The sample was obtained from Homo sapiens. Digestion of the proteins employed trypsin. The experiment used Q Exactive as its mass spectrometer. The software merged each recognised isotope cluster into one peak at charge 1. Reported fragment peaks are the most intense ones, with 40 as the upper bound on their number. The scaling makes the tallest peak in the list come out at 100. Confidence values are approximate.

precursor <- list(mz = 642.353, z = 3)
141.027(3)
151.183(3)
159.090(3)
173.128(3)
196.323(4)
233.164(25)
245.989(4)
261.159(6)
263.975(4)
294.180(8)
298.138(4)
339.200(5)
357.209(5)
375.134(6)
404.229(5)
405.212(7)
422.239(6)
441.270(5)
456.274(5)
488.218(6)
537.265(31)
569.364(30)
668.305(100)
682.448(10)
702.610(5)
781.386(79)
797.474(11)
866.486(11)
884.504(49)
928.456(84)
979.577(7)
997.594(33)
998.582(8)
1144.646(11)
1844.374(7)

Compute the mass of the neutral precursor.
Multiplying (m/z − 1.00728) by 3 gives a neutral mass of 1924.037 Da.

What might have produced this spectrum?
KDLVLIDSLFIMDQFK, almost certain, 99%

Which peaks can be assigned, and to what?
233.164 [LF-CO internal] | 261.159 [LF internal] | 294.180 [y2] | 339.200 [b3-H2O] | 357.209 [b3] | 375.134 [MDQ internal] | 404.229 [y3-H2O] | 405.212 [y3-NH3] | 422.239 [y3] | 441.270 [DLVL internal] | 456.274 [b4] | 488.218 [IMDQ internal] | 537.265 [y4] | 569.364 [b5] | 668.305 [y5] | 682.448 [b6] | 781.386 [y6] | 797.474 [b7] | 866.486 [b8-H2O] | 884.504 [b8] | 928.456 [y7] | 979.577 [b9-H2O] | 997.594 [b9] | 1144.646 [b10]

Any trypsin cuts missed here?
1 missed: after K1.

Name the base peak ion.
m/z 668.305 is labelled y5, which refers to the last 5 residues (MDQFK), charge 1+.

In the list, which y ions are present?
y2, y3, y4, y5, y6 and y7.